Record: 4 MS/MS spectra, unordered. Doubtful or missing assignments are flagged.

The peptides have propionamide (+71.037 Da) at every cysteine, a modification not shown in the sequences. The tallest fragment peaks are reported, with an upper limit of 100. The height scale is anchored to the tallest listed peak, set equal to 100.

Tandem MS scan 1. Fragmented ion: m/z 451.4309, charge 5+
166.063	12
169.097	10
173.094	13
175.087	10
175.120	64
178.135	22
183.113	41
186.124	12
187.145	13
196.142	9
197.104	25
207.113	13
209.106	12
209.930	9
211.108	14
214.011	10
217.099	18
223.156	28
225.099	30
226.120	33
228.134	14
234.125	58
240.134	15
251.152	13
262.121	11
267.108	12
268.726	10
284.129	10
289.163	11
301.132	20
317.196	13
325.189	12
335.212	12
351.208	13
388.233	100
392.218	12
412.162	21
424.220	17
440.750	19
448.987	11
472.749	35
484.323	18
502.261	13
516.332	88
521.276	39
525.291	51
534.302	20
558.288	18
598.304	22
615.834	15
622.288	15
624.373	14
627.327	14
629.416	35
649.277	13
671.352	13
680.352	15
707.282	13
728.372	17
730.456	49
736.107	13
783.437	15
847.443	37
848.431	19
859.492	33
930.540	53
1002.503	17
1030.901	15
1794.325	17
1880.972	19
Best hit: LNFSHGTHEYHAETIKNVR
Conf.: 99%
Formula: C99H149N31O30 | Calculated monoisotopic mass: 2252.1087 Da | Intensity explained: 36% | Precursor neutral mass: 2252.118 Da | Residues whose order the peaks leave open: L1-N2, F3-H8, N17-V18
Peak labels: 175.120 is y1+ | 388.233 is y3+ | 516.332 is y4+ | 629.416 is y5+ | 730.456 is y6+ | 859.492 is y7+ | 930.540 is y8+ | 534.302 is y9++ | 615.834 is y10++ | 680.352 is y11++ | 228.134 is b2+ | 525.291 is y9-H2O++ | 671.352 is y11-H2O++ | 211.108 is b2-NH3+

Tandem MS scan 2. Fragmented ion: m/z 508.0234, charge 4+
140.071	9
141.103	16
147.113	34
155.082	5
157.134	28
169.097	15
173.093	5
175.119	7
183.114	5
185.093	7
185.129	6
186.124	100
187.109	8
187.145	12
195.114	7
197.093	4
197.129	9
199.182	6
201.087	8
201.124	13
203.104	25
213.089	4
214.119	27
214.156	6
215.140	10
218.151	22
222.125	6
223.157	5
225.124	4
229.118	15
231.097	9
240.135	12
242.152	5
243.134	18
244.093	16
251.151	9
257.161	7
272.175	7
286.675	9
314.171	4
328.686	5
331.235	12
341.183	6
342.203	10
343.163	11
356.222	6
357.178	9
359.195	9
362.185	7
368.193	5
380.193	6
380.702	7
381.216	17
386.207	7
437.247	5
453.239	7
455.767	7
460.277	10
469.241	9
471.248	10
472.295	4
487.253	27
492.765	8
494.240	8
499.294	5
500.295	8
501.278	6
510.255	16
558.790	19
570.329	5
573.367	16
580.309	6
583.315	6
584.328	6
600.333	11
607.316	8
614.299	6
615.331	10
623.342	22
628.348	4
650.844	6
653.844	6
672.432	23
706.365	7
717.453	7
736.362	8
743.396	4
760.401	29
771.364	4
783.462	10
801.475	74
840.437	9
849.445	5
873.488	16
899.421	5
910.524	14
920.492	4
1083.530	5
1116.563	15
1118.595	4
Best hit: TEKQLEAIDQLHLEYAK
Conf.: 99%
Formula: C90H145N23O30 | Calculated monoisotopic mass: 2028.0528 Da | Intensity explained: 35% | Precursor neutral mass: 2028.064 Da | Residues whose order the peaks leave open: T1-E2
Peak labels: 147.113 is y1+ | 218.151 is y2+ | 381.216 is y3+ | 510.255 is y4+ | 623.342 is y5+ | 760.401 is y6+ | 380.702 is y6++ | 873.488 is y7+ | 437.247 is y7++ | 501.278 is y8++ | 1116.563 is y9+ | 558.790 is y9++ | 615.331 is y10++ | 650.844 is y11++ | 231.097 is b2+ | 359.195 is b3+ | 487.253 is b4+ | 600.333 is b5+ | 201.124 is y2-NH3+ | 492.765 is y8-NH3++ | 706.365 is y12-H2O++ | 213.089 is b2-H2O+ | 341.183 is b3-H2O+ | 469.241 is b4-H2O+ | 583.315 is b5-NH3+ | 203.104 is a2+ | 314.171 is LEA internal | 357.178 is IDQ internal | 362.185 is HLE-H2O internal | 368.193 is EKQ-H2O internal | 380.193 is HLE internal | 386.207 is EKQ internal | 494.240 is DQLH internal

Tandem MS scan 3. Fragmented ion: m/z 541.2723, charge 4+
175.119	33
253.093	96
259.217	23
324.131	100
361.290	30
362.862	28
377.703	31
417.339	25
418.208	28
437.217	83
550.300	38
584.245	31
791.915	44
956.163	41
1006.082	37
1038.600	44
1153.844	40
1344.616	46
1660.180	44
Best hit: DHALLEEQSKQQSNEHLR
Conf.: 90%
Formula: C89H144N30O33 | Calculated monoisotopic mass: 2161.0512 Da | Intensity explained: 42% | Precursor neutral mass: 2161.060 Da | Residues whose order the peaks leave open: D1-H2, E6-L17
Peak labels: 175.119 is y1+ | 253.093 is b2+ | 324.131 is b3+ | 437.217 is b4+ | 550.300 is b5+

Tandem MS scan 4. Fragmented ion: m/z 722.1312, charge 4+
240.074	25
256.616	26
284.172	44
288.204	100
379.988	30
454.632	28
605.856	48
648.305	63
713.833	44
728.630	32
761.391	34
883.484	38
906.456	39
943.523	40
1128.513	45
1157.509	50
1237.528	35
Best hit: M(ox)ITSAAGIISLLDEDEPQLKEFALHK
Conf.: 60%
Precursor neutral mass: 2884.496 Da
Peak labels: 284.172 is y2+ | 605.856 is y10++ | 906.456 is y15++ | 648.305 is b7+ | 761.391 is b8+

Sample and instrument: Source species: Homo sapiens. The sample: material: primary hepatic stellate cells; treatment: recombinant His-tagged TSG-6; time: 2 h; extract: anti-His tag co-immunoprecipitation. Enzymatic digestion was performed using trypsin. Run on Orbitrap Fusion, fragmented with HCD.